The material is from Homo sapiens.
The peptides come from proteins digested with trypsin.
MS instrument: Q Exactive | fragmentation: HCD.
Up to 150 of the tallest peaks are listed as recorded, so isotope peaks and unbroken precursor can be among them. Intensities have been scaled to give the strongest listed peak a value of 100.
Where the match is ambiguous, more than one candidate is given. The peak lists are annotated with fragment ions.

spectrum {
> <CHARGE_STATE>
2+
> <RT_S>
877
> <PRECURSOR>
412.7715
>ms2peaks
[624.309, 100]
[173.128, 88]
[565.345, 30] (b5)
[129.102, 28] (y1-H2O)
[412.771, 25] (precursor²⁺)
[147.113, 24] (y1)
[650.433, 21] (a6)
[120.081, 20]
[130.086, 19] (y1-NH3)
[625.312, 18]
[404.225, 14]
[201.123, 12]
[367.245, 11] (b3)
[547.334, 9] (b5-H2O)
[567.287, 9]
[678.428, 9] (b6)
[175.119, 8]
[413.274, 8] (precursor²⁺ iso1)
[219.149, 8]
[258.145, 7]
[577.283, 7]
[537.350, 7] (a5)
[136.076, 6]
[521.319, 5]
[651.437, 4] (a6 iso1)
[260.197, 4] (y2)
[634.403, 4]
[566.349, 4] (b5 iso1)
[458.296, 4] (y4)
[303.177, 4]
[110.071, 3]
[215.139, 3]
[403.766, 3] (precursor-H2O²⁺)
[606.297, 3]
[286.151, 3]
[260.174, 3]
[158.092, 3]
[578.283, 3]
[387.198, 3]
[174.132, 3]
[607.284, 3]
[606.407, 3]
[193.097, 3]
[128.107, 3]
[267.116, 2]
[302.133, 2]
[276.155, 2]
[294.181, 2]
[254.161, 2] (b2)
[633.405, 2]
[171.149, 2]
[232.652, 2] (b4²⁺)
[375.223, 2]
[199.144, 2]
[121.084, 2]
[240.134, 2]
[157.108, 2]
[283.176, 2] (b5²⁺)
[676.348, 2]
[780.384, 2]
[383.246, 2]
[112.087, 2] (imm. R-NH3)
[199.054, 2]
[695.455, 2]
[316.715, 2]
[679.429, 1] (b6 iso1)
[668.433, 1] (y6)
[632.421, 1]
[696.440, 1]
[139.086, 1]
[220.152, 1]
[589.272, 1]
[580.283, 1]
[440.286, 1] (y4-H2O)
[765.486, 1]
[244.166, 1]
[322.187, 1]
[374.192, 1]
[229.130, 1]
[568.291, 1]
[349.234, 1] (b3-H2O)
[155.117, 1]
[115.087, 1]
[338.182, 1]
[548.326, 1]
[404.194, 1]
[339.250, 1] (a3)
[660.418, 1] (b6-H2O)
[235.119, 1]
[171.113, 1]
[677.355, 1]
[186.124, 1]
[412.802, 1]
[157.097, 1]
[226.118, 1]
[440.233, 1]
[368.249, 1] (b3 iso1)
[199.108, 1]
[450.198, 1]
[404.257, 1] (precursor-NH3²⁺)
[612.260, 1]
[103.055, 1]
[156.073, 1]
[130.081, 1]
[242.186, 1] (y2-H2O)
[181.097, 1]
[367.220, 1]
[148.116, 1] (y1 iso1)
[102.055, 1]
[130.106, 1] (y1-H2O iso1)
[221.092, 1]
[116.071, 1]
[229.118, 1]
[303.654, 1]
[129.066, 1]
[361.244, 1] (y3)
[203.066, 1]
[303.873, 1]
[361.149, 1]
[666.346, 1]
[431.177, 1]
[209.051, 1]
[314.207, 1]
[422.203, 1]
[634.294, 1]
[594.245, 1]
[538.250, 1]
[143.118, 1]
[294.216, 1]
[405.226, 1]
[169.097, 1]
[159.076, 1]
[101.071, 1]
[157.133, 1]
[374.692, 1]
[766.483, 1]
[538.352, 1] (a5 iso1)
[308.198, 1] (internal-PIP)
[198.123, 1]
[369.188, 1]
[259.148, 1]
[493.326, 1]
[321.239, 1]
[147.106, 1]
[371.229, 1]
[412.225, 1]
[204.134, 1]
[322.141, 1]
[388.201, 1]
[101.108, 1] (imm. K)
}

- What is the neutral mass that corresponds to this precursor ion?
  Neutral mass: 823.528 Da; formula: (m/z − 1.00728) × 2.

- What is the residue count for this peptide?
  Residues: 7.

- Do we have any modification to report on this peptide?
  Modifications to report: none.

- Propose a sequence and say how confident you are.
  RPIPTIK
Match probability: 99%
Next best: none

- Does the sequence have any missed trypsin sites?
  Count: 0.

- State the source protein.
  Dihydropyrimidine dehydrogenase [NADP(+)] (DPYD, Q12882), residues 916 to 922.

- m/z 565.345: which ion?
  Ion b5 is the peak at m/z 565.345: the first 5 residues (RPIPT), charge 1+.

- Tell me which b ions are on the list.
  b2, b3, b4, b5 and b6.